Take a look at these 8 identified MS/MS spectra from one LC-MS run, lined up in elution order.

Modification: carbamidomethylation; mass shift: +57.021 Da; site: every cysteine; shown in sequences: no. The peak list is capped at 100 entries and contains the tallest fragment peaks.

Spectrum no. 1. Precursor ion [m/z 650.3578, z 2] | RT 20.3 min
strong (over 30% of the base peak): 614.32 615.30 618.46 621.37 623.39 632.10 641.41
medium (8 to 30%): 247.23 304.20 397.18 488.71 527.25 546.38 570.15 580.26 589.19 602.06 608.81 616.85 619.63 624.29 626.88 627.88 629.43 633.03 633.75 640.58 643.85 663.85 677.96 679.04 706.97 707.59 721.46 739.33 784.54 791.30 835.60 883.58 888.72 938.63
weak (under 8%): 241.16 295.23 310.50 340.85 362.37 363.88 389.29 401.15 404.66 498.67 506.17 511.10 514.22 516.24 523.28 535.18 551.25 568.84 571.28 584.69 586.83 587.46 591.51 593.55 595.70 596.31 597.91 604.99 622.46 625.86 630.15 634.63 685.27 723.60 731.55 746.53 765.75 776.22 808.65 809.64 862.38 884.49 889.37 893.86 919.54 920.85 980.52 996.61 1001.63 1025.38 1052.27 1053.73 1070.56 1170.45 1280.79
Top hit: M[+15.9949]VGIVVVSHSQK [90%]
PTMs: oxidation on M1; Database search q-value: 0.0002
Fragment assignments:
362.37 y3 +SQK
685.27 y6 +VSH
784.54 y7 +V
883.58 y8 +V
996.61 y9 +I
1053.73 y10 +G
527.25 y10++
247.23 b2 +M[+15.9949]V
304.20 b3 +G
516.24 b5 +IV
615.30 b6 +V
938.63 b9 +VSH
389.29 a4
641.41 precursor-H2O++
884.49 y8 iso1

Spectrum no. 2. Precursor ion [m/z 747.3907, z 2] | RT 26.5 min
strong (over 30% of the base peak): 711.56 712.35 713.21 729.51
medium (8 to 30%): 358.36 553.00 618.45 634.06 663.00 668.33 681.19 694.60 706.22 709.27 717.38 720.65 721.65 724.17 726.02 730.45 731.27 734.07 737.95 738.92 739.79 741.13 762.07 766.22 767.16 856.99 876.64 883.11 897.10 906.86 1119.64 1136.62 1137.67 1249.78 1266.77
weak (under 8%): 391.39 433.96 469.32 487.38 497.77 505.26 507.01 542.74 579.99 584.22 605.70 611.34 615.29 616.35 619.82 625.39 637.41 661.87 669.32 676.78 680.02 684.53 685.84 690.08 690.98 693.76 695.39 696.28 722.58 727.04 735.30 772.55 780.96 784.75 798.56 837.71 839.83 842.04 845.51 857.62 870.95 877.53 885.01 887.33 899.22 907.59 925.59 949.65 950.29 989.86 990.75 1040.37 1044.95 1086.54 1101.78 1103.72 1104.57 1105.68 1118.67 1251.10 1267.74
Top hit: NIYNLFNKEPNK [99%]
PTMs: none; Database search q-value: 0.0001
Fragment assignments:
358.36 y3 +PNK
615.29 y5 +KE
729.51 y6 +N
876.64 y7 +F
1103.72 y9 +NL
1266.77 y10 +Y
634.06 y10++
391.39 b3 +NIY
505.26 b4 +N
618.45 b5 +L
1136.62 b9
469.32 y4-H2O
1249.78 y10-NH3
1118.67 b9-H2O
1119.64 b9-NH3
730.45 y6 iso1
877.53 y7 iso1
1104.57 y9 iso1
1137.67 b9 iso1
1267.74 y10 iso1

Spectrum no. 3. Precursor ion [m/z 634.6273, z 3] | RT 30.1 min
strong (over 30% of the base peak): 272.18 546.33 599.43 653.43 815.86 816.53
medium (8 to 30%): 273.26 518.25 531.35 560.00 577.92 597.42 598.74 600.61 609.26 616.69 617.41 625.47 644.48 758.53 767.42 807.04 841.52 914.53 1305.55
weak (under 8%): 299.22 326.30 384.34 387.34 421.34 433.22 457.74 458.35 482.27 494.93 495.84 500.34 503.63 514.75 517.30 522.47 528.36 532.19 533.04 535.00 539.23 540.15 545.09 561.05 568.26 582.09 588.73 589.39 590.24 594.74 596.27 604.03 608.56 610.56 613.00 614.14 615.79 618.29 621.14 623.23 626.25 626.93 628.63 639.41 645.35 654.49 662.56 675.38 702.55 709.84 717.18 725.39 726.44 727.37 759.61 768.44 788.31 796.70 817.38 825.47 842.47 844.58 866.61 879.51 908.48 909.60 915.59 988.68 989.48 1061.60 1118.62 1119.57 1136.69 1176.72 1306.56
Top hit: HEDGTVQFFDEPLDPR [99%]
PTMs: none; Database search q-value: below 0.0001
Fragment assignments:
272.18 y2 +PR
387.34 y3 +D
500.34 y4 +L
597.42 y5 +P
726.44 y6 +E
841.52 y7 +D
988.68 y8 +F
540.15 b5
639.41 b6 +V
767.42 b7 +Q
914.53 b8 +F
1061.60 b9 +F
531.35 b9++
1305.55 b11 +DE
653.43 b11++
758.53 b13++ +PL
815.86 b14++ +D
644.48 b11-H2O++
807.04 b14-H2O++
768.44 b7 iso1
842.47 y7 iso1
915.59 b8 iso1
1306.56 b11 iso1

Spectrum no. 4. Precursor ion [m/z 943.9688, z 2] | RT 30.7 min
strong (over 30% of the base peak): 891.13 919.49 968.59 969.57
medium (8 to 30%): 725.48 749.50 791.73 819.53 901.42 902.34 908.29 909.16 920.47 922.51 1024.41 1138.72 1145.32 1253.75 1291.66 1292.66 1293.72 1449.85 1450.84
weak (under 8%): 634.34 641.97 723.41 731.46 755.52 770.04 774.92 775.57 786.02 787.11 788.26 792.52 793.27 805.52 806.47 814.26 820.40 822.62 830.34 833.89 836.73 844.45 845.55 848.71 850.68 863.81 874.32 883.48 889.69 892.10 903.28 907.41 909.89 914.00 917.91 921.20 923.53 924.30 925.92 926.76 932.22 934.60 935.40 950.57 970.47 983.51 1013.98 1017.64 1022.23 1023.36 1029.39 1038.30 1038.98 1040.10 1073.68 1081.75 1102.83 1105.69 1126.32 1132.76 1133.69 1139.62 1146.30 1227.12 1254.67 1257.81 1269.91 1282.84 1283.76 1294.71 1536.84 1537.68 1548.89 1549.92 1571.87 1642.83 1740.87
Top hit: GYGCPVDGLPGPLTDAAVK [99%]
PTMs: only the fixed ones; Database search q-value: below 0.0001
Fragment assignments:
968.59 y10
1081.75 y11 +L
1138.72 y12 +G
1253.75 y13 +D
1449.85 y15 +PV
725.48 y15++
634.34 b6
749.50 b7 +D
919.49 b9 +GL
1073.68 b11 +PG
1740.87 b18
950.57 y10-H2O
901.42 b9-H2O
902.34 b9-H2O iso1
920.47 b9 iso1
969.57 y10 iso1
1139.62 y12 iso1
1254.67 y13 iso1
1450.84 y15 iso1

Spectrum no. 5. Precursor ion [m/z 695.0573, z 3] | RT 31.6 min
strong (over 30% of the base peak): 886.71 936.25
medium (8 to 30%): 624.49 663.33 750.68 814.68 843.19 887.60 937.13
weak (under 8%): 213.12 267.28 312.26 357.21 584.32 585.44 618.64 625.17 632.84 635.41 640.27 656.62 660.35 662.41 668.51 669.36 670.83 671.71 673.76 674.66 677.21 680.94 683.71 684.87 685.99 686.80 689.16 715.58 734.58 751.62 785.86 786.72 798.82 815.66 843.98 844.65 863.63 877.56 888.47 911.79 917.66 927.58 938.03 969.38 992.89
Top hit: VLVSGGAGYIGSHAVVQLLDK [99%]
PTMs: none; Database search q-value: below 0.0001
Fragment assignments:
715.58 y6
750.68 y14++
843.19 y17++ +GGA
886.71 y18++ +S
936.25 y19++ +V
992.89 y20++ +L
213.12 b2 +VL
312.26 b3 +V
584.32 b7
635.41 b14++
684.87 b15++ +V
911.79 b19++
624.49 y19+++ or b8-NH3
814.68 y7 or y16++
585.44 b7 iso1

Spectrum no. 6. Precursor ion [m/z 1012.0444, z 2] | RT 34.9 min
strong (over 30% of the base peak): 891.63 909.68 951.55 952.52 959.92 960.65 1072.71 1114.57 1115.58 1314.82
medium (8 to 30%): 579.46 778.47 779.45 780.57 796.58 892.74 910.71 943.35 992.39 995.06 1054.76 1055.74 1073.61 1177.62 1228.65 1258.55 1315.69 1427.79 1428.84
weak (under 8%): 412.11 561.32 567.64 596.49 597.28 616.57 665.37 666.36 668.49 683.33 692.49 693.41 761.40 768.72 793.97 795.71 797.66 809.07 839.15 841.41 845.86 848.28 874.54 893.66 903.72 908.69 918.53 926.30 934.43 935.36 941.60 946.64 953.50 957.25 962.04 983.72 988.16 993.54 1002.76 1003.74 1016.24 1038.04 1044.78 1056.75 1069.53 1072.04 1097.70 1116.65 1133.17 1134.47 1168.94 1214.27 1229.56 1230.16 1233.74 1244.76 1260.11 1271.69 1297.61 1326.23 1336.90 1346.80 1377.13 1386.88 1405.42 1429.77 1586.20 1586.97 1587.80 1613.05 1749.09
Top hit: LLNAAILSLYPNTEAYEK [90%]
PTMs: none; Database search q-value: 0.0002
Fragment assignments:
951.55 y8
1114.57 y9 +Y
1314.82 y11 +SL
1427.79 y12 +L
596.49 b6
796.58 b8 +LS
909.68 b9 +L
1072.71 b10 +Y
934.43 y8-NH3
579.46 b6-NH3
692.49 b7-NH3
778.47 b8-H2O
891.63 b9-H2O
1054.76 b10-H2O
1055.74 b10-NH3
693.41 b7-NH3 iso1
797.66 b8 iso1
892.74 b9-H2O iso1
910.71 b9 iso1
952.52 y8 iso1
1056.75 b10-NH3 iso1
1073.61 b10 iso1
1115.58 y9 iso1
1315.69 y11 iso1
1428.84 y12 iso1

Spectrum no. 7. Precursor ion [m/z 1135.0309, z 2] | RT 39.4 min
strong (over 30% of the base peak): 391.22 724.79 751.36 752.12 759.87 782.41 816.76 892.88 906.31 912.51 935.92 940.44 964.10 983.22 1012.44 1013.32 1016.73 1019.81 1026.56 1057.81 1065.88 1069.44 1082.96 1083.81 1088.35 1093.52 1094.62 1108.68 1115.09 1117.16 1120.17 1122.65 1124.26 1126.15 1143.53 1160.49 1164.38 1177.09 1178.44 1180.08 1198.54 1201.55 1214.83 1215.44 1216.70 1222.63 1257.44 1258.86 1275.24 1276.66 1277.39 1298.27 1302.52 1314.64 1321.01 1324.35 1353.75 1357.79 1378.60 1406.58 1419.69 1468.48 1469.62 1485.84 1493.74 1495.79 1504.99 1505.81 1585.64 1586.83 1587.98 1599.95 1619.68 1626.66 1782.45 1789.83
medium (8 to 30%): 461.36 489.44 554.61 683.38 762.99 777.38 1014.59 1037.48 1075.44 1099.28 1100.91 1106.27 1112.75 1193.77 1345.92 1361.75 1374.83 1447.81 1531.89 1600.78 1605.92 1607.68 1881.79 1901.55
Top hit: DGVITAINVENETMVEYDEK [99%]
PTMs: none; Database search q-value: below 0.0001
Fragment assignments:
391.22 y3 +DEK
683.38 y5 +EY
782.41 y6 +V
1014.59 y8 +TM
1143.53 y9 +E
1257.44 y10 +N
1012.44 b10
1126.15 precursor-H2O++
1013.32 b10 iso1

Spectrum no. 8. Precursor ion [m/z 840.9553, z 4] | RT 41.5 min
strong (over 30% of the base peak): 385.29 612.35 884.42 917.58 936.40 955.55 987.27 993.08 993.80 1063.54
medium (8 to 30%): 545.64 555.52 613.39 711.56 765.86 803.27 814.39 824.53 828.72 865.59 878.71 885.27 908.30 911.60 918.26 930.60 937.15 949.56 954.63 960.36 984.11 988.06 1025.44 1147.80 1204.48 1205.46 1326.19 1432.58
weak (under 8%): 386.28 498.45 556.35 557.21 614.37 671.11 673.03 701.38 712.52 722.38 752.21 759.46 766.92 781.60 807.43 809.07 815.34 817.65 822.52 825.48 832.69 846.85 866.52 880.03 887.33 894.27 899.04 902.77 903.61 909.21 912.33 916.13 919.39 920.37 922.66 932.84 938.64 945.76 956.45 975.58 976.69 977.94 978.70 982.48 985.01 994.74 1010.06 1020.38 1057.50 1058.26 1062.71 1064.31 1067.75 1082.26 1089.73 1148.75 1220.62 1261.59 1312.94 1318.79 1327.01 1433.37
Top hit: LKEHPVTGGGLPTYGTEVLVNMINEVGGLPLR [99%]
PTMs: none; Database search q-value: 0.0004
Fragment assignments:
385.29 y3 +PLR
498.45 y4 +L
555.52 y5 +G
612.35 y6 +G
711.56 y7 +V
954.63 y9 +NE
1067.75 y10 +I
976.69 b10
1089.73 b11 +L
545.64 b11++
975.58 b19++
1082.26 b21++ +VN
1147.80 b22++ +M
1204.48 b23++ +I
803.27 b23+++
884.42 b25+++ +NE
917.58 b26+++ +V
936.40 b27+++ +G
1432.58 b28++ +G
955.55 b28+++
993.08 b29+++ +L
822.52 y8-H2O
1025.44 b20++ or b30+++
386.28 y3 iso1
556.35 y5 iso1
613.39 y6 iso1
712.52 y7 iso1

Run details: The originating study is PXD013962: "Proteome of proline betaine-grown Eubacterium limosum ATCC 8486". Sample from Eubacterium limosum. The study asks which enzymes let the human gut acetogen Eubacterium limosum demethylate proline betaine to N-methyl proline. Cells grown on defined medium with proline betaine were profiled by proteomics, and the proteomes were compared with lactate-grown cells to find the proline betaine:tetrahydrofolate methyltransferase system. Recorded for this sample: strain: ATCC 8486; material: cells; medium: defined medium with 50 mM proline betaine; treatment: growth substrate proline betaine. Digested with trypsin. The mass spectrometer was Orbitrap Fusion. Fragment masses are of low resolution, good to about 0.5 m/z.